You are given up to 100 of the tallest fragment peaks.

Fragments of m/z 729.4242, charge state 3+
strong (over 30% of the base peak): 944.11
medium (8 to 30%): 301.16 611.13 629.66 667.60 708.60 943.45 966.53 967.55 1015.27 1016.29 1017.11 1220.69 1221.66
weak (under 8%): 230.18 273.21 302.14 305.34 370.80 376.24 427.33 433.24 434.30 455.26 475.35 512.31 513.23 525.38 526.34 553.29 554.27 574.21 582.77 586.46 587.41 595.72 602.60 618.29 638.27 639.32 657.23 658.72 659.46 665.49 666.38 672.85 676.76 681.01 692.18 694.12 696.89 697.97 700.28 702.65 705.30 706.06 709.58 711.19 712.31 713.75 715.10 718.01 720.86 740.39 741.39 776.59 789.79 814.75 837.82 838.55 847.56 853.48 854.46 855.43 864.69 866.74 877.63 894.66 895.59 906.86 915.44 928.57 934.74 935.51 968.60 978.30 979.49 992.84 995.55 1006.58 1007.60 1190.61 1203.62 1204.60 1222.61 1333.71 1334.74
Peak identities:
376.24 → y1 +K(+229.16)
433.24 → y2 +G
1220.69 → y9
611.13 → y9++
667.60 → y10++ +L
866.74 → y14++
943.45 → y16++ +PG
629.66 → y16+++
301.16 → b1 +(+229.16)-A
512.31 → b4 +PGG
740.39 → b6 +PM
853.48 → b7 +L
966.53 → b8 +L
715.10 → y11-H2O++
273.21 → a1
434.30 → y2 13C
513.23 → b4 13C
967.55 → b8 13C
Possible identities:
* (+229.16)-APGGPMLLPQTYGAR(+14.02)GK(+229.16): 90%
Molecular formula: C93[13C]8H166N24[15N]2O25S; Theoretical neutral mass: 2185.2447 Da; Protein match: Spliceosome associated factor 3, U4/U6 recycling protein (SART3, Q15020); Species: Homo sapiens; Order taken from the database: P2-G3, P5-M6, P9-R15

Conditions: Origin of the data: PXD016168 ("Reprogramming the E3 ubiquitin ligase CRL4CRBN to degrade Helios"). Organism(s): Homo sapiens. Recorded for this sample: run type: fraction series; strain: Jurkat; material: cells; health: T-cell acute lymphoblastic leukemia cell line; time: 4 hours; tmt channels: vehicle (DMSO) x3, ALV1 1 µM, ALV2 1 µM; fraction: 6. The proteins underwent trypsin digestion. Tandem mass spectra were obtained on Orbitrap Fusion Lumos by means of CID fragmentation. Low-resolution MS/MS; allow 0.5 m/z on fragment masses.